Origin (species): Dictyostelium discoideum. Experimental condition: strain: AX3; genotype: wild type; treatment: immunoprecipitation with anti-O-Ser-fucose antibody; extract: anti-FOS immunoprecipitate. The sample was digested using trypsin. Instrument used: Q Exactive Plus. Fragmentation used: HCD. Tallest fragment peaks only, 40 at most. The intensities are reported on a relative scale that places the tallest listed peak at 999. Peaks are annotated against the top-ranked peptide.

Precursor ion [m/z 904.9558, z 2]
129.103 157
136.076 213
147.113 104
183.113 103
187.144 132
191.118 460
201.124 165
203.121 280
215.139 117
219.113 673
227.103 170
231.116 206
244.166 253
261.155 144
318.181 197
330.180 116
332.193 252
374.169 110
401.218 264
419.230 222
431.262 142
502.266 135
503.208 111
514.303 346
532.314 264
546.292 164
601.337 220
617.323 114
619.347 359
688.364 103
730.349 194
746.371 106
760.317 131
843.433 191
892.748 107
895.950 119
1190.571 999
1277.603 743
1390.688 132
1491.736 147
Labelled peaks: 147.113: y1; 261.155: y2; 332.193: y3; 431.262: y4; 546.292: y5; 617.323: y6; 688.364: y7; 1190.571: y11; 1277.603: y12; 1390.688: y13; 1491.736: y14; 746.371: y14 2+; 219.113: b2; 318.181: b3; 419.230: b4; 532.314: b5; 619.347: b6; 129.103: y1-H2O; 401.218: b4-H2O; 514.303: b5-H2O; 601.337: b6-H2O; 191.118: a2; 895.950: precursor-H2O 2+; 183.113: internal VT-H2O; 187.144: internal TL-CO; 201.124: internal VT; 215.139: internal TL; 227.103: internal PE; 374.169: internal PEF
Likeliest peptide: AFVTLSPEFEAADVANK
Est. probability: 99%
Mods: none | Chemical formula: C82H125N19O27 | Calculated mass: 1807.8992 Da | Precursor error: -1.2 ppm | Matched intensity: 79% | Backbone bonds with an ion: 12 of 16 | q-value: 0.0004 | From protein: Large ribosomal subunit protein uL23 (rpl23a, Q54BQ3) | Location: 149-165 | Taxon: Dictyostelium discoideum | Observed mass: 1807.897 Da